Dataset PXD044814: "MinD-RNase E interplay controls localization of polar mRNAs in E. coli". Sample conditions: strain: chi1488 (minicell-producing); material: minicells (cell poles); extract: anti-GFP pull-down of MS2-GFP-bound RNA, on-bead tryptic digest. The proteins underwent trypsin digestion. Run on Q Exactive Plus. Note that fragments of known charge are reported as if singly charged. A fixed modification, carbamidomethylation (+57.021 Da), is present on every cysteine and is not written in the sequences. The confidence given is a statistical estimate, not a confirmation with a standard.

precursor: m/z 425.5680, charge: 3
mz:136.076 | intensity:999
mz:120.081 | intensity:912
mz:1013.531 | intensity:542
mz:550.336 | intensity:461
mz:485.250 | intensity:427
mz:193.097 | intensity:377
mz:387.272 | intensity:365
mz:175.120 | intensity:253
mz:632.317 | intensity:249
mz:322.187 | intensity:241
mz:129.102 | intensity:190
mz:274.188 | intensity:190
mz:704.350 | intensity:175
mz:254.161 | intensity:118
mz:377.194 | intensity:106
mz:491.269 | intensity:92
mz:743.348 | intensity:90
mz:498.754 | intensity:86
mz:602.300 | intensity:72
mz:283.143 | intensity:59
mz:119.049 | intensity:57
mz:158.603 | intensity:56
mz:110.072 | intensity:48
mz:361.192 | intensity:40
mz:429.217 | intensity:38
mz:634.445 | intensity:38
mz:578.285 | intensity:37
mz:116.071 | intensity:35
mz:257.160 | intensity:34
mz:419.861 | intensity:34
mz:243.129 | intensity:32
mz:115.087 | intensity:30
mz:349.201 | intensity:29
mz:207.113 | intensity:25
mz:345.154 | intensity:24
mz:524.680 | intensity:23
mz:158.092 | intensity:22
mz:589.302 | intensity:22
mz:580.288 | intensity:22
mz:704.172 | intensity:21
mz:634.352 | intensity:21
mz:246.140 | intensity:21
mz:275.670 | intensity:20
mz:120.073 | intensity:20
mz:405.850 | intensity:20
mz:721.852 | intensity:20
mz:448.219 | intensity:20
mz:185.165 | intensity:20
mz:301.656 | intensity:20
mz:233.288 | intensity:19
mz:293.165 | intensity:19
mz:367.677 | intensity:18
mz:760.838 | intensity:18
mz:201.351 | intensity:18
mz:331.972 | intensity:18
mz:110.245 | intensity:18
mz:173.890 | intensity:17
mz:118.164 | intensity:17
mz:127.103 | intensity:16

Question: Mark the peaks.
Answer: 175.120 = y1 +R, 274.188 = y2 +V, 387.272 = y3 +I, 550.336 = y4 +Y, 275.670 = y4 2+, 349.201 = y5 2+ +F, 257.160 = b3 +AKG, 491.269 = b5 +AY, 578.285 = b6 +S, 158.092 = y1-NH3, 120.081 = b3-H2O 2+, 136.076 = imm Y

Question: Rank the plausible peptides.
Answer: AKGAYSFYIVR [0.99]

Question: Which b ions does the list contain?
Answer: b3, b5 and b6.

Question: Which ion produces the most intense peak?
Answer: Identity of m/z 136.076: imm Y - the immonium ion of tyrosine.

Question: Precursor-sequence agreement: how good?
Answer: The expected m/z is 425.5679, making the error +0.2 ppm.

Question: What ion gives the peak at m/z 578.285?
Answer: The m/z 578.285 peak is b6, meaning the first 6 residues (AKGAYS), charge 1+.